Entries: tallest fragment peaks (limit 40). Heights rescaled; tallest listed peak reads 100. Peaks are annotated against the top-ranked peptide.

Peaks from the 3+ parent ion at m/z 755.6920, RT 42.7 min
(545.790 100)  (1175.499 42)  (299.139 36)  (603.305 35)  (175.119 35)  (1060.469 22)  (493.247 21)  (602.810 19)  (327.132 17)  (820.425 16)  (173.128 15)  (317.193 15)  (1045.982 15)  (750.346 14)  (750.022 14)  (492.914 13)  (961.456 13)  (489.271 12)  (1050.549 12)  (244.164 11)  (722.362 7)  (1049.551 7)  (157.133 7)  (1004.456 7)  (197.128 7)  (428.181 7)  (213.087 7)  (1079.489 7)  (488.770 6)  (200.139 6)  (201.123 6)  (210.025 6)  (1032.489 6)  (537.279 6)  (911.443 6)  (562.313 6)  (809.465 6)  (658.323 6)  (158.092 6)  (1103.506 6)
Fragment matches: y_1 +R 175.119, y_3 +AA 317.193, y_8 820.425, y_9++ +R 488.770, y_10++ +N 545.790, y_11++ +N[Deamidated] 603.305, b_2 +YY 327.132, b_3 +T 428.181, b_8 1060.469, b_9 +N[Deamidated] 1175.499, b_18++ 1045.982, y_1-NH3 158.092, y_10-NH3++ 537.279, y_17-NH3++ 961.456, a_2 299.139, prec-NH3+++ 750.022, internal TV-CO 173.128, internal TV 201.123
Suggested sequence: YYTVFDRDN[Deamidated]NRVGFAEAAR
How sure: good
PTMs: deamidation on N9; Calculated monoisotopic mass: 2264.0610 Da; Mass error: -3.0 ppm; Share of listed intensity explained: 67%; Protein match: Cathepsin D (CTSD, P07339); Observed mass: 2264.054 Da; Order not shown by the fragments: V4-D8, V12-E16

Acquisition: The sample was sourced from Homo sapiens. Conditions of this sample: strain: MDA-MB-231; material: conditioned medium (secretome); method: SILAC, Q Exactive. The proteins were cleaved with trypsin. Fragmented by HCD.